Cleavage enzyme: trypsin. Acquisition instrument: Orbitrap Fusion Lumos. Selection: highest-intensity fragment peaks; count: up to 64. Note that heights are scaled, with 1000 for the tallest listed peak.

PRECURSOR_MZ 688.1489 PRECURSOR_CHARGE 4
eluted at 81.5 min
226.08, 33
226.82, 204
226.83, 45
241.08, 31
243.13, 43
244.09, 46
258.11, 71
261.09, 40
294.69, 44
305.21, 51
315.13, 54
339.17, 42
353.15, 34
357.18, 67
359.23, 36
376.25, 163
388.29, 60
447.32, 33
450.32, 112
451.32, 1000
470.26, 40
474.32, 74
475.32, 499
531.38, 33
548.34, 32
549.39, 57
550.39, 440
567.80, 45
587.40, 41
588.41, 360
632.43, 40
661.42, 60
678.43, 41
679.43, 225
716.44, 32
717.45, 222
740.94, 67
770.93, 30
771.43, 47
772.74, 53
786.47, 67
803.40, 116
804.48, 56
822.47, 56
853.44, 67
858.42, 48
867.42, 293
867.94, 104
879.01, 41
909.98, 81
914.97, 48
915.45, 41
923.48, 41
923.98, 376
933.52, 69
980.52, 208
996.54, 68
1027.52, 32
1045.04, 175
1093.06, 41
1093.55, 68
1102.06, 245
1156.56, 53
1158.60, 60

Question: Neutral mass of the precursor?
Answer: Mass (neutral) 2748.566 Da, computed as (m/z − 1.00728) × 4.

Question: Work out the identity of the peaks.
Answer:
| m/z | ion |
|---|---|
| 294.69 | y2++ |
| 305.21 | tag ion |
| 451.32 | y1+ |
| 531.38 | b2+ |
| 632.43 | b3+ |
| 740.94 | b7++ |
| 822.47 | b8++ |
| 879.01 | b9++ |

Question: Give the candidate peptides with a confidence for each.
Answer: (+304.21)-LITWDDK(+304.21)YLYLEHK(+304.21)
Confidence in the match: 0.99
Next best: none close
Another precursor seems to contribute: (+304.21)-AVIESENSAERDQLLENLQEGMEVK(+304.21) (5+), giving b2+ 475.32, y2+ 550.39, b3+ 588.41, y3+ 679.43, b4+ 717.45, b5+ 804.48, b6+ 933.52, y6+ 996.54